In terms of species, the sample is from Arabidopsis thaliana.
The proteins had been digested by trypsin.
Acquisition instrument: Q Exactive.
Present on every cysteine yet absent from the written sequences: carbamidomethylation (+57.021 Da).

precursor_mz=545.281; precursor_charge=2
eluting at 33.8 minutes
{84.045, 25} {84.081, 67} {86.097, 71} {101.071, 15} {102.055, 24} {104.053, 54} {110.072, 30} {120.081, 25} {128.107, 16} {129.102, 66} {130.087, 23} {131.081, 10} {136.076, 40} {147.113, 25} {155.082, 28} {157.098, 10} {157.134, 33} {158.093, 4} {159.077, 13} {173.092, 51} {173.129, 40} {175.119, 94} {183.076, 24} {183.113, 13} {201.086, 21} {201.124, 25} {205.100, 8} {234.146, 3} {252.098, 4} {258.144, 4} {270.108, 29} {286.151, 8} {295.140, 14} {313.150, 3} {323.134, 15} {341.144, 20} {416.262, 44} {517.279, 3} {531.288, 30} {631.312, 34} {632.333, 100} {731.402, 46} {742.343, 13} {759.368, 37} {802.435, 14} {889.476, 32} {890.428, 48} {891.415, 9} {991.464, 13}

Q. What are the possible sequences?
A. EASAVTDLQR, very strong, 99%

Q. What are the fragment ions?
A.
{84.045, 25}[immonium E-H2O] {84.081, 67}[unknown] {86.097, 71}[immonium L/I] {101.071, 15}[immonium Q] {102.055, 24}[a1] {104.053, 54}[unknown] {110.072, 30}[unknown] {120.081, 25}[unknown] {128.107, 16}[unknown] {129.102, 66}[unknown] {130.087, 23}[unknown] {131.081, 10}[internal AS-CO] {136.076, 40}[unknown] {147.113, 25}[unknown] {155.082, 28}[unknown] {157.098, 10}[unknown] {157.134, 33}[unknown] {158.093, 4}[y1-NH3] {159.077, 13}[internal AS] {173.092, 51}[a2] {173.129, 40}[internal VT-CO] {175.119, 94}[y1] {183.076, 24}[b2-H2O] {183.113, 13}[internal VT-H2O] {201.086, 21}[b2] {201.124, 25}[internal VT] {205.100, 8}[unknown] {234.146, 3}[unknown] {252.098, 4}[unknown] {258.144, 4}[internal SAV] {270.108, 29}[b3-H2O] {286.151, 8}[y2-NH3] {295.140, 14}[unknown] {313.150, 3}[unknown] {323.134, 15}[unknown] {341.144, 20}[b4-H2O] {416.262, 44}[y3] {517.279, 3}[unknown] {531.288, 30}[y4] {631.312, 34}[unknown] {632.333, 100}[y5] {731.402, 46}[y6] {742.343, 13}[unknown] {759.368, 37}[unknown] {802.435, 14}[y7] {889.476, 32}[y8] {890.428, 48}[unknown] {891.415, 9}[unknown] {991.464, 13}[unknown]

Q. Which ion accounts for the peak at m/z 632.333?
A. m/z 632.333 represents y5, namely the last 5 residues (TDLQR), charge 1+.

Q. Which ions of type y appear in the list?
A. y1, y3, y4, y5, y6, y7 and y8.